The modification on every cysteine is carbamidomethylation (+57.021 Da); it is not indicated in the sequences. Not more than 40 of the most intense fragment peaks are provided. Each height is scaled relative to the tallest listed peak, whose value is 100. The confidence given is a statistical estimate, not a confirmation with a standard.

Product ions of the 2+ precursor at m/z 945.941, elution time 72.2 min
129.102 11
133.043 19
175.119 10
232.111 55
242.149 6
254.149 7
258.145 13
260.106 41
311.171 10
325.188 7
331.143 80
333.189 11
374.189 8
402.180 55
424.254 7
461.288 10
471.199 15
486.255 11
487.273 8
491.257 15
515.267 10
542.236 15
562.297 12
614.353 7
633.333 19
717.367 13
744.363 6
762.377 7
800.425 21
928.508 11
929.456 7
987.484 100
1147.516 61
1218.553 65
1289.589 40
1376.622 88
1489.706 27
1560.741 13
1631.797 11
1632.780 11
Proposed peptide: CVAALSAACPQEAAGTASR, 99%
Modified residues: only the fixed ones
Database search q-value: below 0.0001
Species: Mus musculus
Measured neutral mass: 1889.867 Da
Residues the ladder does not order: C1-V2, P10-Q11, G15-T16, A17-S18
Fragment annotation:
129.102 11 ?
133.043 19 a1
175.119 10 y1
232.111 55 a2
242.149 6 internal VAA
254.149 7 ?
258.145 13 ?
260.106 41 b2
311.171 10 ?
325.188 7 ?
331.143 80 b3
333.189 11 y3
374.189 8 ?
402.180 55 b4
424.254 7 ?
461.288 10 ?
471.199 15 ?
486.255 11 ?
487.273 8 a5
491.257 15 y5
515.267 10 b5
542.236 15 ?
562.297 12 y6
614.353 7 ?
633.333 19 y7
717.367 13 ?
744.363 6 b8
762.377 7 y8
800.425 21 ?
928.508 11 ?
929.456 7 ?
987.484 100 y10
1147.516 61 y11
1218.553 65 y12
1289.589 40 y13
1376.622 88 y14
1489.706 27 y15
1560.741 13 y16
1631.797 11 ?
1632.780 11 ?

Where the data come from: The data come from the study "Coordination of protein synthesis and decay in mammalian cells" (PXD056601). The sample comes from Mus musculus. Digestion protease: trypsin. Note that the data were acquired on Orbitrap Exploris 480 with HCD fragmentation.